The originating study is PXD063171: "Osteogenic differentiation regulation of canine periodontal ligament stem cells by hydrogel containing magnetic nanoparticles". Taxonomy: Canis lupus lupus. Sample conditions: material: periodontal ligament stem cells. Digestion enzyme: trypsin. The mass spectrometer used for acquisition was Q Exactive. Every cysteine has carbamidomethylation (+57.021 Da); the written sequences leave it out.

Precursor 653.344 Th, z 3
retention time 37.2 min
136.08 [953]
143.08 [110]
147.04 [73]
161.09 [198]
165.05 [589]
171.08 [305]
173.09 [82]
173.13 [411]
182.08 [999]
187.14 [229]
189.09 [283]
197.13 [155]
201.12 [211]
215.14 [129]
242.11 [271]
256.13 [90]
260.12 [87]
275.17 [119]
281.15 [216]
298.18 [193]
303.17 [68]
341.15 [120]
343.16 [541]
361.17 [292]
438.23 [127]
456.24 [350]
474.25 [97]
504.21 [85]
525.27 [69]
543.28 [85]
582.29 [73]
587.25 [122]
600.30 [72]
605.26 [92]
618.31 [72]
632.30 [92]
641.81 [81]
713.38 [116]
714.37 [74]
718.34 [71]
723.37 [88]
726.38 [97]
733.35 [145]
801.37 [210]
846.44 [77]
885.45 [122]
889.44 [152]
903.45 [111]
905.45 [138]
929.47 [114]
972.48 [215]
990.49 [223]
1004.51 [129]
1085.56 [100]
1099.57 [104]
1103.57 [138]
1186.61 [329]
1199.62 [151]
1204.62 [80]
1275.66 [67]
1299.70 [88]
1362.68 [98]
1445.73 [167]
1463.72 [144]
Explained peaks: 182.08 y1+ +Y, 281.15 y2+ +V, 189.09 b2+ +ST, 260.12 b3+ +A, 361.17 b4+ +T, 474.25 b5+ +I, 618.31 b7+ +SG, 1199.62 b13+, 1362.68 b14+ +Y, 1463.72 b15+ +T, 171.08 b2-H2O+, 242.11 b3-H2O+, 343.16 b4-H2O+, 456.24 b5-H2O+, 713.38 b8-H2O+, 1445.73 b15-H2O+, 723.37 b15-H2O++, 161.09 a2+, 173.09 internal TA, 173.13 internal IS-CO, 187.14 internal TI-CO, 197.13 internal TI-H2O, 201.12 internal IS, 215.14 internal TI, 341.15 internal PGAD, 504.21 internal PGADY, 605.26 internal PGADYT, 136.08 Imm-Y
ID: STATISGLKPGADYTITVY (0.99)
Modifications: none
Elemental formula: C88H140N20O30
Explained intensity: 59%
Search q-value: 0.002
Neutral mass: 1957.010 Da
Order not shown by the fragments: S1-T2, S6-G7, L8-D13, I16-T17